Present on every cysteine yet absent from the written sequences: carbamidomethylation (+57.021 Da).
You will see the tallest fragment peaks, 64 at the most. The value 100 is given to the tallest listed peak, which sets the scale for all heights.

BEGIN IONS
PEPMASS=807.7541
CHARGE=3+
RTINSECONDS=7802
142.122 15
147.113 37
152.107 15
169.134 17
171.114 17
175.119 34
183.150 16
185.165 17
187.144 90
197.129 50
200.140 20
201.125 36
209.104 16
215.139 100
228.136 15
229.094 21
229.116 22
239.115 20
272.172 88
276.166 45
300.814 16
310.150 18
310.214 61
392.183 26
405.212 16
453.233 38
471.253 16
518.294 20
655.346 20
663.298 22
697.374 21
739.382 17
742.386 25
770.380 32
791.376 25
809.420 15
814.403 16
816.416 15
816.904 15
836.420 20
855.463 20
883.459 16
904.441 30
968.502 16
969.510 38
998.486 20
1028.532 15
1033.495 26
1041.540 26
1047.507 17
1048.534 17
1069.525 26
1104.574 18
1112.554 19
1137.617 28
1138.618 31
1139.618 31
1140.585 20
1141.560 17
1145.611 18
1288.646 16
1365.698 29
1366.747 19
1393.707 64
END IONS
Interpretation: LTLYDIAHTPGVAADLS(+27.99)HIETR
Estimated probability: 0.85
Error: +2.8 ppm; Order not shown by the fragments: L1-T2, Y4-A7, H8-T9, P10-V12
Matched peaks:
175.12: y(1)
187.14: a(2)
197.13: b(2)-H2O
215.14: b(2)
228.14: int. GVA
276.17: y(2)
310.15: int. AHT
310.21: b(3)-H2O
392.18: int. LYD
405.21: y(3)
518.29: y(4)
655.35: y(5)
739.38: y(14)-NH3^2+
770.38: y(6)
816.42: y(15)^2+
883.46: y(7)
998.49: y(8)
1028.53: b(9)
1047.51: y(19)^2+
1069.53: y(9)
1140.59: y(10)
1393.71: y(13)

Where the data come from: The sample derives from Rattus norvegicus. Sample details: strain: Sprague-Dawley; material: liver; treatment: none (standard diet alone); dose: 0 mg/kg body weight; medium: standard diet; time: 12 weeks. Protein digestion was performed with trypsin. Spectra were acquired by HCD fragmentation; the instrument was Q Exactive.